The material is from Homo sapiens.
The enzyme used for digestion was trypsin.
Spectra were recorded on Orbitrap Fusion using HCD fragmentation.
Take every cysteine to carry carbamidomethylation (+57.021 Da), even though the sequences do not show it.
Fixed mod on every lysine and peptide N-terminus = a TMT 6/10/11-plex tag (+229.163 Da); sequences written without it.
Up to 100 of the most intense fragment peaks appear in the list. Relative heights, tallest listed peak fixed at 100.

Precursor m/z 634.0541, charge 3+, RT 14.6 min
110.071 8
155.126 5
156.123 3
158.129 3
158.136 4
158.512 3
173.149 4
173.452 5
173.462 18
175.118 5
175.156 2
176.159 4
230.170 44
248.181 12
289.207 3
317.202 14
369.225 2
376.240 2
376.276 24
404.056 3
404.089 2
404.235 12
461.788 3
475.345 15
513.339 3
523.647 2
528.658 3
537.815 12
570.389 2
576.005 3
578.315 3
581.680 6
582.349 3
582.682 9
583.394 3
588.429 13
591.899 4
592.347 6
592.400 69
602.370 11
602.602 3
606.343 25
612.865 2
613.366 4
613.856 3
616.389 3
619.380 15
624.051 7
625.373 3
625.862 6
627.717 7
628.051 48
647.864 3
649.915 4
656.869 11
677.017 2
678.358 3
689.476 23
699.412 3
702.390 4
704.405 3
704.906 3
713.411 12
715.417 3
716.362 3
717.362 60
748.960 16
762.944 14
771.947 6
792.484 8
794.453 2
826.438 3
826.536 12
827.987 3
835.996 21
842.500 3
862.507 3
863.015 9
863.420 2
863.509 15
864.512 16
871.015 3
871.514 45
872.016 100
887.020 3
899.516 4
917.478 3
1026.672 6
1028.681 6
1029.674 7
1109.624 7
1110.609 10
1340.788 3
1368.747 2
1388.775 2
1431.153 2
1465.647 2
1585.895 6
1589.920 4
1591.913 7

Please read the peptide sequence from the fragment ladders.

The uncharged mass of the precursor at m/z 634.0541 (3+) is 1899.140 Da.

y series from the C-terminal end, starting value H2O + H+ (19.018):
y1 376.276: +357.258 = K(+229.16)
y2 475.345: +99.069 = V
y3 588.429: +113.084 = L/I
y4 689.476: +101.047 = T
y5 826.536: +137.060 = H
From the last y ion to the intact peptide (MH+): 1073.61 = a gap (residues unknown)

b series from the N-terminal end, starting value H+ (1.007):
b1 317.202: +316.195 = S with the terminal +229.16
b2 404.235: +87.033 = S
b? 717.362: +313.127 = a gap (residues unknown)

Across the two ladders, b 717.362 to the complement of y 826.536: 357.26 = K(+229.16)

Putting the steps together: SS[gap 313.127]KHTLVK. This is not a full sequence. Mass does not tell L from I, so L stands for either.

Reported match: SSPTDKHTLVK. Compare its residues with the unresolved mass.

Gap 313.127 -> PTD (313.127)
Total: 1899.140 Da calculated, 1899.140 Da from the precursor.

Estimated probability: 99%
Interpreted peaks:
ion	m/z
immonium H	110.071
cleaved tag	230.170
a(1)	289.207
b(1)	317.202
a(2)	376.240
y(1)	376.276
b(2)	404.235
y(2)	475.345
y(10)+++	528.658
b(6)++	537.815
y(6)-H2O++	583.394
y(3)	588.429
y(6)++	592.400
b(7)++	606.343
parent-H2O+++	628.051
b(8)-H2O++	647.864
y(7)++	649.915
b(8)++	656.869
y(4)	689.476
b(9)-H2O++	704.405
b(9)-H2O++ isotope	704.906
b(9)++	713.411
b(5)	717.362
y(9)++	748.960
b(10)++	762.944
y(10)++	792.484
y(5)	826.536